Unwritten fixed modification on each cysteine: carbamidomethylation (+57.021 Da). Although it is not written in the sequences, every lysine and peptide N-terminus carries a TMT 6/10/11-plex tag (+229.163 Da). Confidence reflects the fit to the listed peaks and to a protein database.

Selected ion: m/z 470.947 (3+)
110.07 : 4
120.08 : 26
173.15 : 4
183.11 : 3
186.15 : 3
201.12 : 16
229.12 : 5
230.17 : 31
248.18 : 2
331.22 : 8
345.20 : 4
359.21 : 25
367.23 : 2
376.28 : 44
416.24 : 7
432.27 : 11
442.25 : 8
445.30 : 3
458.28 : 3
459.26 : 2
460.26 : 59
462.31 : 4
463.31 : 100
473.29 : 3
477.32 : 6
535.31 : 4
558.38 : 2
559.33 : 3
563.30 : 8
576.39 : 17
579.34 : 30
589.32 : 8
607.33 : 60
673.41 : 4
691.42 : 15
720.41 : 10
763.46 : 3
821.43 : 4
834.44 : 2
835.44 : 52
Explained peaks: 376.28 (y1), 463.31 (y2), 576.39 (y3), 359.21 (b1), 458.28 (b2), 559.33 (b3), 835.44 (b5), 445.30 (y2-H2O), 558.38 (y3-H2O), 331.22 (a1), 183.11 (VT-H2O internal), 201.12 (VT internal), 120.08 (imm(F)), 230.17 (intact tag)
Assignment: Q(+0.98)VTFEISK, confident
Mods: deamidation on Q1 | Formula: C59[13C]8H109N11[15N]2O19 | Matched intensity: 55% | Source protein: Integrin alpha-11 (Itga11, P61622) | Protein positions: 1127-1134 | Organism: Mus musculus | Measured neutral mass: 1409.819 Da | Order not fixed by the main ion series: F4-E5

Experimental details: Organism of origin: Mus musculus. Experimental condition: strain: C57BL/6J; material: pancreatic islets.